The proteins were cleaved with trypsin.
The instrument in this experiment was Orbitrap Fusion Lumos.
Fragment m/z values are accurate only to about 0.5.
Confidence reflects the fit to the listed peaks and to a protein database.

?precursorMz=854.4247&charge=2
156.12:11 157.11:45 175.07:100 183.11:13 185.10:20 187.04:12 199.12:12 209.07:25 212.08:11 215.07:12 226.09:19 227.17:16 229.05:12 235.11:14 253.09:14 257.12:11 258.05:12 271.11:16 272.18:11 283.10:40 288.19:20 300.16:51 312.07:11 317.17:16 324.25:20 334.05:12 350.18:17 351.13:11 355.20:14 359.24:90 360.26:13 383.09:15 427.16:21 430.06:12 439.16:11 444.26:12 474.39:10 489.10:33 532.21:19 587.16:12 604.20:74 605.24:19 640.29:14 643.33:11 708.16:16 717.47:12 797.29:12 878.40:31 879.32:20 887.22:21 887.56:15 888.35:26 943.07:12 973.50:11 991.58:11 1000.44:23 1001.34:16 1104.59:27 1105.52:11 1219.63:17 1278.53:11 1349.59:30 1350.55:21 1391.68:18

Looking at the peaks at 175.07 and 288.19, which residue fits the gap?
The distance between the peaks is 113.12, which fits the residue mass of leucine or isoleucine (L/I), 113.08.

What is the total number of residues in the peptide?
15 residues.

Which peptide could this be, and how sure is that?
C[Carbamidomethyl]RGDDLLGIYADAIR [almost certain]

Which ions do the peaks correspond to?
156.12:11 [?] 157.11:45 [y1-H2O] 175.07:100 [y1] 183.11:13 [?] 185.10:20 [?] 187.04:12 [?] 199.12:12 [?] 209.07:25 [?] 212.08:11 [?] 215.07:12 [?] 226.09:19 [?] 227.17:16 [?] 229.05:12 [?] 235.11:14 [?] 253.09:14 [?] 257.12:11 [?] 258.05:12 [?] 271.11:16 [y2-NH3] 272.18:11 [?] 283.10:40 [?] 288.19:20 [y2] 300.16:51 [b2-NH3] 312.07:11 [?] 317.17:16 [b2] 324.25:20 [?] 334.05:12 [?] 350.18:17 [?] 351.13:11 [?] 355.20:14 [?] 359.24:90 [y3] 360.26:13 [y3 iso1] 383.09:15 [?] 427.16:21 [?] 430.06:12 [?] 439.16:11 [?] 444.26:12 [b8++] 474.39:10 [?] 489.10:33 [b4] 532.21:19 [?] 587.16:12 [b5-NH3] 604.20:74 [b5] 605.24:19 [b5 iso1] 640.29:14 [?] 643.33:11 [?] 708.16:16 [?] 717.47:12 [?] 797.29:12 [?] 878.40:31 [y8] 879.32:20 [y8 iso1] 887.22:21 [b8] 887.56:15 [?] 888.35:26 [?] 943.07:12 [?] 973.50:11 [y9-H2O] 991.58:11 [y9] 1000.44:23 [b9] 1001.34:16 [b9 iso1] 1104.59:27 [y10] 1105.52:11 [y10 iso1] 1219.63:17 [y11] 1278.53:11 [?] 1349.59:30 [b12] 1350.55:21 [b12 iso1] 1391.68:18 [y13]

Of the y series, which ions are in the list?
y1, y2, y3, y8, y9, y10, y11 and y13.

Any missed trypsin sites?
1, after R2.